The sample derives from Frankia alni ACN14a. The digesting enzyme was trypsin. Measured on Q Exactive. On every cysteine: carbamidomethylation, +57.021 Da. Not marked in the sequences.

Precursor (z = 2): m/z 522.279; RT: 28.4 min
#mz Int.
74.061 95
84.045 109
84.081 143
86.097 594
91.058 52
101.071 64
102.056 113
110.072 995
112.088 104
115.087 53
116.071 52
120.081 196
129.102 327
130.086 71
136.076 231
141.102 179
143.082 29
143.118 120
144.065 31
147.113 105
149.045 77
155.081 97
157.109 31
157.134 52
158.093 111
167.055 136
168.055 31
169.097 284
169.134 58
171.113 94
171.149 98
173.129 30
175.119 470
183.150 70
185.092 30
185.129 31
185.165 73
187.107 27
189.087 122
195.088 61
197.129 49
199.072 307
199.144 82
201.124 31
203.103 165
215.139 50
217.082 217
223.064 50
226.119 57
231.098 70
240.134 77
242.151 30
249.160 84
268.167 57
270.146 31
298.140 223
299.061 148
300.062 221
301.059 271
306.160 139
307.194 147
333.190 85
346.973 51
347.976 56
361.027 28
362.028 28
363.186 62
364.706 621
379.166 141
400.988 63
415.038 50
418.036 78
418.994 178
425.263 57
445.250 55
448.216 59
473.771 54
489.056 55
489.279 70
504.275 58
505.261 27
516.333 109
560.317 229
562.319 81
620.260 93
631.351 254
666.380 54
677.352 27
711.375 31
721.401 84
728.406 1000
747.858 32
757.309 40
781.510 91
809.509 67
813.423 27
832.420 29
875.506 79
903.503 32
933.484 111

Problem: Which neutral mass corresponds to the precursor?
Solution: The neutral mass is 1042.543 Da, from (m/z − 1.00728) × 2.

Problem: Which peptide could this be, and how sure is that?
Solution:
1) DTVPAALNSR [0.99]

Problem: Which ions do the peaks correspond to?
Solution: y7+ = 728.406, y7++ = 364.706, immonium L/I = 86.097, y1+ = 175.119, b2-H2O+ = 199.072, y6+ = 631.351, y5+ = 560.317, b3-H2O+ = 298.140, b2+ = 217.082, a2+ = 189.087, y1-NH3+ = 158.093, immonium R-NH3 = 112.088, immonium T = 74.061, PAA internal = 240.134, y4+ = 489.279, VPA internal = 268.167, y1-H2O+ = 157.109, y7-NH3+ = 711.375

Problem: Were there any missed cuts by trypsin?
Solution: The peptide contains none.

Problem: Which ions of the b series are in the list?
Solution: b2.

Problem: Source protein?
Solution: Extracellular repeat, HAF family (FRAAL3673, Q0RJJ6), residues 299 to 308.

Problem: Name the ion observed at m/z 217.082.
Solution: The signal at m/z 217.082 corresponds to b2+, namely the first 2 residues (DT), charge 1+.